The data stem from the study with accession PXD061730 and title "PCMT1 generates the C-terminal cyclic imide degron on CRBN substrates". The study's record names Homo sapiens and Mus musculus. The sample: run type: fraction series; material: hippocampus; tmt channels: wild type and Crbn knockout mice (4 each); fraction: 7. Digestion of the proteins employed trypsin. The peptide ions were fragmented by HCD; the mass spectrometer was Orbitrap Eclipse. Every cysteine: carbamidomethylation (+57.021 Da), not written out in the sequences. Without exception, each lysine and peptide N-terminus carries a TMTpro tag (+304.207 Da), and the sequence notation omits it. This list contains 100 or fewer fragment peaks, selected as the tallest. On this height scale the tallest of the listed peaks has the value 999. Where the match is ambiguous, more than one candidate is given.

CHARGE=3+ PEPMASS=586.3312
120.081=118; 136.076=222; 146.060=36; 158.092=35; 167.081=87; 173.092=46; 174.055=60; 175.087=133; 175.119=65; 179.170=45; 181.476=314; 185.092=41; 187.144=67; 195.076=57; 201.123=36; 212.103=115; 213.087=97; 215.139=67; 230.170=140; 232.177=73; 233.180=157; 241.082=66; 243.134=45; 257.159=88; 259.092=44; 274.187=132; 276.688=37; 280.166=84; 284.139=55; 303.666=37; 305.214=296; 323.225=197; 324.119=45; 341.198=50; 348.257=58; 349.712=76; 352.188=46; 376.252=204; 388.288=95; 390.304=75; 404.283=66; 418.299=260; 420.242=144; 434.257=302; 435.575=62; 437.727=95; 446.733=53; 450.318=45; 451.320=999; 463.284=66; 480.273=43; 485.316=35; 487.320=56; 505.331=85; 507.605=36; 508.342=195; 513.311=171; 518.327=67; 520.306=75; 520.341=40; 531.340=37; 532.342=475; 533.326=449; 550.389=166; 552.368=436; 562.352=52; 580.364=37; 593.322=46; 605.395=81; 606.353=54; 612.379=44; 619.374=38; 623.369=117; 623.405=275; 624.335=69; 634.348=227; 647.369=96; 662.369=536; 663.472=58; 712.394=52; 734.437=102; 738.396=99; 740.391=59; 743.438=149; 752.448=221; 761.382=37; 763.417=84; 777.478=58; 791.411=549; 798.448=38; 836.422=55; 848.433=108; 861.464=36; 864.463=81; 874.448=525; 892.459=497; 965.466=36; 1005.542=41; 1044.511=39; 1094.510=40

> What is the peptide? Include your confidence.
#1 EVEETIEATK - 99%

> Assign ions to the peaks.
y2^2	276.688
tag ion	305.214
b1	434.257
y1	451.320
a2	505.331
b2	533.326
y2	552.368
y3-H2O	605.395
y3	623.405
b3	662.369
y4-H2O	734.437
y4	752.448
a4	763.417
b4	791.411
a5	864.463
b5-H2O	874.448
b5	892.459
b6	1005.542

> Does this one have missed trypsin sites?
Zero missed sites.

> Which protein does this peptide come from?
Neurofilament light polypeptide (Nefl, P08551, Mus musculus), residues 454 to 463.

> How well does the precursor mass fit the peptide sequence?
The computed m/z is 586.3323; the error is therefore -1.9 ppm.

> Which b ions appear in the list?
b1, b2, b3, b4, b5 and b6.